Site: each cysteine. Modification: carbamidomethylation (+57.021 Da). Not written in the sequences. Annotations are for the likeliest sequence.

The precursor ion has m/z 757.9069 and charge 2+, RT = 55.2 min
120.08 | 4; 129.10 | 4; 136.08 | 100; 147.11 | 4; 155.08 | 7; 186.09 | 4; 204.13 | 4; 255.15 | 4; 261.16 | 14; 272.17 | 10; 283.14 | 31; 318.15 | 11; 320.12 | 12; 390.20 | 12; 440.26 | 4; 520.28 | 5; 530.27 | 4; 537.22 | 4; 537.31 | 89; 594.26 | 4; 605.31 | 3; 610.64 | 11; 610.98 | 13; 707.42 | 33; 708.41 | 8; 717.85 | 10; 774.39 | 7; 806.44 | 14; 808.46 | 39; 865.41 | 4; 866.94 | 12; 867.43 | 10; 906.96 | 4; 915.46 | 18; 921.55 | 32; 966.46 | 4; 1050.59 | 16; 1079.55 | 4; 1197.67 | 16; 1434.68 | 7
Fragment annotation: 272.17 y2 +PR, 440.26 y4 +PA, 537.31 y5 +P, 707.42 y7 +GL, 808.46 y8 +T, 921.55 y9 +L, 1050.59 y10 +E, 1197.67 y11 +F, 318.15 b3 +LGM(ox), 594.26 b5 +FE, 865.41 b8 +LTG, 255.15 y2-NH3, 520.28 y5-NH3, 390.20 int(FEL), 120.08 F immonium
Call: LGM(ox)FELTGLPPAPR 0.99
Elemental formula: C69H111N17O19S | Matched intensity: 47% | Backbone bonds with an ion: 9 of 13 | Source protein: Chaperone protein DnaK (dnaK, A0A9R0P7W7) | Position in protein: 428-441 | Species: Amycolatopsis mediterranei | Stretches of unproven order: L1-M3, P11-A12, P13-R14

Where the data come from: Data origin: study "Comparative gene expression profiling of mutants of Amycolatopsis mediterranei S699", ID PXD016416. The analysed material came from Amycolatopsis mediterranei S699. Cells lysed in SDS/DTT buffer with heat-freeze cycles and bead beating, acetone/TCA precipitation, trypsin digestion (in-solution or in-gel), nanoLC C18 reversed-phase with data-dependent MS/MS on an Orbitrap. Recorded for this sample: material: cells. Digest: trypsin. Instrument of acquisition: Q Exactive.